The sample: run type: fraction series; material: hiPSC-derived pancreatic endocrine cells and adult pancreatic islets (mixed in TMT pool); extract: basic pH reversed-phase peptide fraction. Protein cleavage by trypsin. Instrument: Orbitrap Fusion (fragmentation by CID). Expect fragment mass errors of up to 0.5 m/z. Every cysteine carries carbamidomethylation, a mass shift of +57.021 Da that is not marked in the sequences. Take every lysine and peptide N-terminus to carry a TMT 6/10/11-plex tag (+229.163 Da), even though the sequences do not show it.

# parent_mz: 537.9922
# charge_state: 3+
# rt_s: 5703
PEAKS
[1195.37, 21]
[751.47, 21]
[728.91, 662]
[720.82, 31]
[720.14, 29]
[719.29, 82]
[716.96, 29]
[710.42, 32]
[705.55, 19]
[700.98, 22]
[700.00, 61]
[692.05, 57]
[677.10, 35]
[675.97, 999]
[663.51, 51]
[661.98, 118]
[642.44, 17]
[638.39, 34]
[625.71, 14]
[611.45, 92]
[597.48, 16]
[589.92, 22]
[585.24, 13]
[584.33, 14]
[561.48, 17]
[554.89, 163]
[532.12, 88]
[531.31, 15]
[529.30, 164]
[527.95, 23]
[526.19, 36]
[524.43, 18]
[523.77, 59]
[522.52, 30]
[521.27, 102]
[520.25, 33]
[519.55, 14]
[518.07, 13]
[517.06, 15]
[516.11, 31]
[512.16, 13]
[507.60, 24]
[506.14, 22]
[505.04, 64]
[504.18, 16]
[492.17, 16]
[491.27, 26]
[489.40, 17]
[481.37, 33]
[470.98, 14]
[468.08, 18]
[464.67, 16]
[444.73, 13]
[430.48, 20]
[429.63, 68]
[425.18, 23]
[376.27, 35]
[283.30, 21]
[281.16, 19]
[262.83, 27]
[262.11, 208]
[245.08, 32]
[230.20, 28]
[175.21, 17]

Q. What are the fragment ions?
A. 262.11 (y2 +SR), 589.92 (y8++), 663.51 (y9++ +F), 491.27 (b3 +GFG), 638.39 (b4 +F), 751.47 (b5 +I), 376.27 (b5++), 554.89 (b6++ +K), 611.45 (b7++ +L), 675.97 (b8++ +E), 719.29 (b9++ +S), 245.08 (y2-NH3), 532.12 (precursor-H2O+++)

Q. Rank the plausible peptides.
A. {"GFGFIKLESR": "99%"}